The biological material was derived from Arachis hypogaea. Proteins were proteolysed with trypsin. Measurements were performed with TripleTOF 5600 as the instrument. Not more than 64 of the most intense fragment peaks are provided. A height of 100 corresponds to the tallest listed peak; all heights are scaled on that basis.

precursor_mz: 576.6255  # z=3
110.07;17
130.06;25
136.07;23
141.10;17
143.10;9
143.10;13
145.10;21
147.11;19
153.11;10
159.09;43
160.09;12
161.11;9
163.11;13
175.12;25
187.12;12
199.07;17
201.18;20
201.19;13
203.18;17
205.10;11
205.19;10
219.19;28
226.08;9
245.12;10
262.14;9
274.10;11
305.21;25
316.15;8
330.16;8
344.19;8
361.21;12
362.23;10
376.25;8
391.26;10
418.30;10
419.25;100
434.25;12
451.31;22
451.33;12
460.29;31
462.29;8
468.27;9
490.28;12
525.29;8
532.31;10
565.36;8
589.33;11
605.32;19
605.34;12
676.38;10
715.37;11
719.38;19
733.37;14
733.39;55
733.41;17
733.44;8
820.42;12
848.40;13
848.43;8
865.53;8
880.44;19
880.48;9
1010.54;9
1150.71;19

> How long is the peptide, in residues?
It has 12 residues.

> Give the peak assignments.
imm. W = 159.09 | y1 = 175.12 | y2-NH3 = 245.12 | int GSE = 274.10 | int SEV = 316.15 | y3-NH3 = 344.19 | a1 = 391.26 | b1 = 419.25 | y4 = 460.29 | y5 = 589.33 | b2 = 605.34 | y7-H2O = 715.37 | b3 = 719.38 | y7 = 733.39 | b4 = 848.43 | y8 = 880.44

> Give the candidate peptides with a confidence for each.
(+304.21)-NWNEFGSEVVSR
Probability correct: 0.99

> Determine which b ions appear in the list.
b1, b2, b3 and b4.

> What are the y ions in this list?
y1, y4, y5, y7 and y8.